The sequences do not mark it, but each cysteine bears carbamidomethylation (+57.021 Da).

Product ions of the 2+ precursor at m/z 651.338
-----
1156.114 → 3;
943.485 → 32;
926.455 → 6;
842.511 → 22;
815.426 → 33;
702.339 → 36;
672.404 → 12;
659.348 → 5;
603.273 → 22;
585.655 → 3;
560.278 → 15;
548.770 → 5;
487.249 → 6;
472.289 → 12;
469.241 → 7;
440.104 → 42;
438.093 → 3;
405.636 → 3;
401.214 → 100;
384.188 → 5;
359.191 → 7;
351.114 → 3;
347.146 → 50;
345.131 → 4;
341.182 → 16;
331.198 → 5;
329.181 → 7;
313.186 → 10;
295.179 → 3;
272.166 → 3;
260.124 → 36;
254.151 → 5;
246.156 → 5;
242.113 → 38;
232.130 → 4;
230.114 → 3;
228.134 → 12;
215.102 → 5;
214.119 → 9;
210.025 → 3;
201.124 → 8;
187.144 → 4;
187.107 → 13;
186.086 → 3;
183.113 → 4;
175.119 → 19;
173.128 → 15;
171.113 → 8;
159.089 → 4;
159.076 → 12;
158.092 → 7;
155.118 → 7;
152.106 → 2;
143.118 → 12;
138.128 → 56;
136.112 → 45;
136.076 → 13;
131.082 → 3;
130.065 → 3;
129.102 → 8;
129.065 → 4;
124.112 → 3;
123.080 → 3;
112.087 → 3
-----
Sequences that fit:
1. TGTVQIVSDPER	99%
Formula: C54H92N16O21 | Calculated monoisotopic mass: 1300.6623 Da | Intensity explained: 53% | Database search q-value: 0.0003 | Observed mass: 1300.661 Da | Residues whose order the peaks leave open: T1-G2, S8-D9, P10-E11
Interpreted peaks:
imm. R-NH3 112.087
a2 131.082
y1-NH3 158.092
b2 159.076
internal TV-CO 173.128
y1 175.119
internal TV-H2O 183.113
internal VS 187.107
internal TV 201.124
internal VQ 228.134
a3 232.130
b3-H2O 242.113
b3 260.124
internal TVQ 329.181
a4 331.198
b4-H2O 341.182
b4 359.191
y3-NH3 384.188
y3 401.214
b5-H2O 469.241
b5 487.249
y5 603.273
y6 702.339
y7 815.426
y8-NH3 926.455
y8 943.485

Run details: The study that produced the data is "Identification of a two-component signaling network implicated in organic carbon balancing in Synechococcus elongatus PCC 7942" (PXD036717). The specimen is from Synechococcus elongatus PCC 7942 = FACHB-805. Sample conditions: strain: PCC 7942; material: cells; genotype: sucrose export strain (CscB-SPS); extract: streptavidin-enriched biotinylated proteins; comparison: RpaA-APEX2 bait versus parent strain without fusion. The peptides result from digestion with trypsin. The measurements were made on Q Exactive. Multiply charged fragments may be listed at their singly charged m/z, since the data were charge-deconvoluted.